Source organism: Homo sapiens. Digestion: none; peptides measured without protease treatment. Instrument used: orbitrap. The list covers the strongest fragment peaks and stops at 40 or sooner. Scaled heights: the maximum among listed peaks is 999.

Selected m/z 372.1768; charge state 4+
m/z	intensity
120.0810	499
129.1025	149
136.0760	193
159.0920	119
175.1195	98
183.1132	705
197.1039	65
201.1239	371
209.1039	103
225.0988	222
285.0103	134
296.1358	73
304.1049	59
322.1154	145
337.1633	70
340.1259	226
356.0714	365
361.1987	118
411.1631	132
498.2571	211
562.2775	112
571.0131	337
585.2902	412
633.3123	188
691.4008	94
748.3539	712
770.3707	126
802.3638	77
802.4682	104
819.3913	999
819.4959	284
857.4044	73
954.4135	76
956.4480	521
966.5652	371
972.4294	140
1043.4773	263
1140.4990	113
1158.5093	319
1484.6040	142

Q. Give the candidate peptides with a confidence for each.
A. VEVDSHAYSHRW (0.99)

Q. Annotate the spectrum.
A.
immonium Y	136.0760
immonium W	159.0920
internal-SH-CO	197.1039
a2	201.1239
internal-HA	209.1039
internal-SH	225.0988
internal-SHA	296.1358
internal-DSH-H2O	322.1154
internal-DSH	340.1259
y2	361.1987
internal-DSHA	411.1631
y3	498.2571
y4	585.2902
y5	748.3539
y6-NH3	802.3638
y6	819.3913
y7	956.4480
y8	1043.4773
y9-H2O	1140.4990
y9	1158.5093

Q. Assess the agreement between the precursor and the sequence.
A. Calculation gives m/z 372.1772, hence an error of -1.1 ppm.